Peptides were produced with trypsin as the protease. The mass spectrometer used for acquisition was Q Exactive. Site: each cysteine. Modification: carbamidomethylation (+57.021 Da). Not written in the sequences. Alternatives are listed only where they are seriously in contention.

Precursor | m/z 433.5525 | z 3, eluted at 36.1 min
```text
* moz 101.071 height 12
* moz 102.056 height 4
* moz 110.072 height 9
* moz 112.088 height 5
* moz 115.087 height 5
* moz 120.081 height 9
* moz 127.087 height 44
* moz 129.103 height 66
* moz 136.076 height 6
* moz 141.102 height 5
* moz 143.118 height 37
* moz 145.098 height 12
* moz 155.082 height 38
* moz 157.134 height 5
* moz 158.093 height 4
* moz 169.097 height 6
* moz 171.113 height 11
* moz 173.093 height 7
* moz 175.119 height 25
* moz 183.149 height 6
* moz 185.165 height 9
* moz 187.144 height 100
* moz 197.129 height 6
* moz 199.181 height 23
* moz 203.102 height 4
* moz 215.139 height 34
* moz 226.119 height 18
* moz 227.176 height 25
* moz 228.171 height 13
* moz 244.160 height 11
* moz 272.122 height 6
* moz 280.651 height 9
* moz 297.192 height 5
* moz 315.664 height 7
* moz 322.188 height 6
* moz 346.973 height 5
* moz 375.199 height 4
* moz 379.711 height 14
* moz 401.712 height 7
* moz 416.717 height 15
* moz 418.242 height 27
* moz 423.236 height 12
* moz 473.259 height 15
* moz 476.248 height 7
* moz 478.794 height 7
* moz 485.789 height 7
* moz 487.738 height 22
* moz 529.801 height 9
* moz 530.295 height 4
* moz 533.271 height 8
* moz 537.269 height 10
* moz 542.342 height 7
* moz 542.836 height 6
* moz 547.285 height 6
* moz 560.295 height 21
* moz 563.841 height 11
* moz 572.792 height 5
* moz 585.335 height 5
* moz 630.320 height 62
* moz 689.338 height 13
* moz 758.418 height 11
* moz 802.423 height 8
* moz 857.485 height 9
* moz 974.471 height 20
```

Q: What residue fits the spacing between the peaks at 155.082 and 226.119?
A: Difference 71.037, in line with alanine (A) (residue mass 71.037).

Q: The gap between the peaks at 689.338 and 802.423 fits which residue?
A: Difference 113.085, in line with leucine or isoleucine (L/I) (residue mass 113.084).

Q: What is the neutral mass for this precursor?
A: By the relation M = (m/z − 1.00728) × 3, M is 1297.636 Da.

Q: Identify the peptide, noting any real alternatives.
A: GPAVGDLEHTFR (0.99)

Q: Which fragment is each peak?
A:
175.119,y1
322.188,y2
423.236,y3
560.295,y4
280.651,y4^2
689.338,y5
802.423,y6
401.712,y6^2
974.471,y8
487.738,y8^2
537.269,y9^2
572.792,y10^2
155.082,b2
226.119,b3
158.093,y1-NH3
127.087,a2
102.056,Imm-E
110.072,Imm-H
112.088,Imm-R-NH3
120.081,Imm-F
Probably co-isolated: TLILVKPDGVSR/3 at m/z 433.27, with b2 215.139, y4 418.242, y5 533.271, y6 630.320, y7 758.418, y8 857.485